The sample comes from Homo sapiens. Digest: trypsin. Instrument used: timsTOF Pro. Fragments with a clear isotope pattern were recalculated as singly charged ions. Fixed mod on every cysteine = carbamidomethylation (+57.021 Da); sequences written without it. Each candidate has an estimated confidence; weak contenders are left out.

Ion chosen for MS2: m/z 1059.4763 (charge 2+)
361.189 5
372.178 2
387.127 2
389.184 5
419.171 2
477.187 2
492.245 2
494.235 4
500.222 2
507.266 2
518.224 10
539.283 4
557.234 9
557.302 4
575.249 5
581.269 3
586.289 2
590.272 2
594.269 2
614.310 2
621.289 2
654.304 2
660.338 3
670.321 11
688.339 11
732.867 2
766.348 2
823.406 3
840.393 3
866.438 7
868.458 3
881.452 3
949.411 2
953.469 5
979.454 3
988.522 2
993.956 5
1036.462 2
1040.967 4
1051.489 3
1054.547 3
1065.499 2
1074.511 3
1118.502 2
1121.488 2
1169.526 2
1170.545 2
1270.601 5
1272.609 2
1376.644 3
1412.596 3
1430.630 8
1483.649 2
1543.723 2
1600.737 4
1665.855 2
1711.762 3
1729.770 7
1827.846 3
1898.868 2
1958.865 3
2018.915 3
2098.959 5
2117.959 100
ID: MSAVEGICTSESPVIDHQGT
Estimated probability: 0.99
Mods: only the fixed ones
Chemical formula: C86H140N24O34S2
Mass error: -1.2 ppm
Explained intensity: 70%
Cleavages seen: 12 of 19
Order not shown by the fragments: S2-V4, P13-V14, D16-T20
Peak identities: 361.189 = a(4), 389.184 = b(4), 494.235 = int(IDHQ), 500.222 = b(5)-18, 518.224 = b(5), 557.234 = y(5), 575.249 = b(6), 660.338 = a(7), 670.321 = y(6), 688.339 = b(7), 866.438 = y(8), 949.411 = b(9), 953.469 = y(9), 993.956 = y(19)(2+), 1036.462 = b(10), 1065.499 = y(10)-17, 1169.526 = y(11), 1270.601 = y(12), 1412.596 = y(13)-18, 1430.630 = y(13), 1543.723 = y(14), 1600.737 = y(15), 1711.762 = y(16)-18, 1729.770 = y(16), 2117.959 = precursor